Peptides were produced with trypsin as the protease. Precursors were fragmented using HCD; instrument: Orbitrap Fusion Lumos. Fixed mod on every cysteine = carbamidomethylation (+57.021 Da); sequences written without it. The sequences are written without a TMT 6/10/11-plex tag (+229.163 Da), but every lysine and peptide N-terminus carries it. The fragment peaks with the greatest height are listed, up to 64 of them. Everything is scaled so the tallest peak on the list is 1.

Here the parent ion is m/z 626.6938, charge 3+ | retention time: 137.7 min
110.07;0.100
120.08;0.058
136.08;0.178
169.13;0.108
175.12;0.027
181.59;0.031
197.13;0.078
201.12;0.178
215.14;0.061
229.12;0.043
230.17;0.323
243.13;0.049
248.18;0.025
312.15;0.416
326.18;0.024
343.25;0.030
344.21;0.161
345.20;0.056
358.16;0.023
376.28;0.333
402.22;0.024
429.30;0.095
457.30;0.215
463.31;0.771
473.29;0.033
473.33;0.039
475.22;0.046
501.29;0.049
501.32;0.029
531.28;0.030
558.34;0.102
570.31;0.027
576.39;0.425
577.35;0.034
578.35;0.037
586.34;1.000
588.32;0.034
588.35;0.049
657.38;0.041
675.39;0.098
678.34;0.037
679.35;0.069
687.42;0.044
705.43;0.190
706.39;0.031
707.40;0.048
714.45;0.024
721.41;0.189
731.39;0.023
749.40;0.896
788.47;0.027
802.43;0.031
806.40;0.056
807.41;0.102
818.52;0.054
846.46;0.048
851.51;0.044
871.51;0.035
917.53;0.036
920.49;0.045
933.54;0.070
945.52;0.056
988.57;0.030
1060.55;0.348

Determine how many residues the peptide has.
The peptide is 12 residues long.

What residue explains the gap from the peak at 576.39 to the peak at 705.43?
The step is 129.04; glutamate (E) has residue mass 129.04 and matches it.

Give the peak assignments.
y1 376.28
y2 463.31
y3 576.39
y4 705.43
y5 818.52
y6 933.54
b1 344.21
b2 457.30
b3 586.34
b4 749.40
b5 846.46
b6 945.52
b7 1060.55
y4-H2O 687.42
b4-H2O 731.39
a2 429.30
a3 558.34
a4 721.41
a6 917.53
int PV-CO 169.13
int PV 197.13
int IS 201.12
int IE-CO 215.14
int DL 229.12
int IE 243.13
int PVD 312.15
int DLE 358.16
int YPVD 475.22
imm(Y) 136.08
intact tag 230.17

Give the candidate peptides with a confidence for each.
#1 NIEYPVDLEISK - very high, 99%
Apparently also in the isolation window: DGVSEGQFQQVLHHELLAIR, charge 4, m/z 627.09; its peaks: y1 175.12, b2 402.22, b3 501.29, b4 588.32, y6 714.45, y7 851.51, y8 988.57